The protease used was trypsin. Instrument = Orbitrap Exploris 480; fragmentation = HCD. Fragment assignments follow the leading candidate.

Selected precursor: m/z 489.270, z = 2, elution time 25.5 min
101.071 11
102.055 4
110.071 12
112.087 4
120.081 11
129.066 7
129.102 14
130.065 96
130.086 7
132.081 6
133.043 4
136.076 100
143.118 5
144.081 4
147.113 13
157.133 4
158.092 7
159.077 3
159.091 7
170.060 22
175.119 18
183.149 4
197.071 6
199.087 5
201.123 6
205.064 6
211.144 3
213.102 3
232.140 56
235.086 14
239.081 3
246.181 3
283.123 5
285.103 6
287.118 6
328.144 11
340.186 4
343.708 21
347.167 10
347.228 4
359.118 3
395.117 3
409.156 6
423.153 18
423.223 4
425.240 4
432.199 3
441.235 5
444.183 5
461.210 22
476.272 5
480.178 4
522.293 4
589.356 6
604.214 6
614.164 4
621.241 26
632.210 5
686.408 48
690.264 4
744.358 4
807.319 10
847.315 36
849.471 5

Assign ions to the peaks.
y1	147.11
y2	246.18
y3	347.23
y4	476.27
y5	589.36
y6	686.41
y6++	343.71
y7	849.47
y7++	425.24
b2	129.07
y1-H2O	129.10
y1-NH3	130.09
a2	101.07
PIE internal	340.19
PIET internal	441.24
imm E	102.06
imm Y	136.08

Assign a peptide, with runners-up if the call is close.
GAYPIETVK
Conf.: 99%

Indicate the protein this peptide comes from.
Pyruvate kinase (pyk, A0ABY3H3K5, Streptomyces albidoflavus), residues 315 to 323.

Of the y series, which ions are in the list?
y1, y2, y3, y4, y5, y6 and y7.

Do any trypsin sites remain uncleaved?
It has none.